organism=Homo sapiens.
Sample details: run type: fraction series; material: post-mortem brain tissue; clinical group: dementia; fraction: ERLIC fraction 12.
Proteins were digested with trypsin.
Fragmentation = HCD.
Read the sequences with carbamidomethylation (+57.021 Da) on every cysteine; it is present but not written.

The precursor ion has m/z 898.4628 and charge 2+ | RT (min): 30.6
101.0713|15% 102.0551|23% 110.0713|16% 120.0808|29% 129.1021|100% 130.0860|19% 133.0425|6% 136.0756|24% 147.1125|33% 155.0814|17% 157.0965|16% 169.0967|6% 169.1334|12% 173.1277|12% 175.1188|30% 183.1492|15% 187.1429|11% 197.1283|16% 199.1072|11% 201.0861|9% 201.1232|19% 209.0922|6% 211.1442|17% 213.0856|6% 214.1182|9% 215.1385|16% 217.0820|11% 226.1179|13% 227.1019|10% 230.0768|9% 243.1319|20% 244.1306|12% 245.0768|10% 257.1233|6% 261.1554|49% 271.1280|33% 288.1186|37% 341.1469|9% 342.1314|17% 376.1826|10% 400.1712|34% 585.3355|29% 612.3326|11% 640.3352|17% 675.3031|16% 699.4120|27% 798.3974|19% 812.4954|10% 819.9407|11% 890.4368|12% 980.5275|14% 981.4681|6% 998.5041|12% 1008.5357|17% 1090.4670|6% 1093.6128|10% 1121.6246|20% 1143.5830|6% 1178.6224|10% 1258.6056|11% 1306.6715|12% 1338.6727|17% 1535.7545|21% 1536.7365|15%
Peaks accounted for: Q immonium at 101.0713; E immonium at 102.0551; y1-H2O at 129.1021; y1-NH3 at 130.0860; y1 at 147.1125; a2 at 243.1319; y2-NH3 at 244.1306; y2 at 261.1554; b2 at 271.1280; y3 at 376.1826; b3 at 400.1712; y6 at 675.3031; b6 at 798.3974; y14 2+ at 819.9407; b8 at 1008.5357; b9 at 1121.6246; b13 at 1535.7545
Top hit: (+42.01)-DLEIERPILGQNDNK
Confidence in the match: 99%
Modifications: acetylation on the N-terminus; Formula: C76H126N22O28; Theoretical neutral mass: 1794.9112 Da; Error: -0.1 ppm; Share of listed intensity explained: 41%; Taxon: Homo sapiens; Precursor neutral mass: 1794.911 Da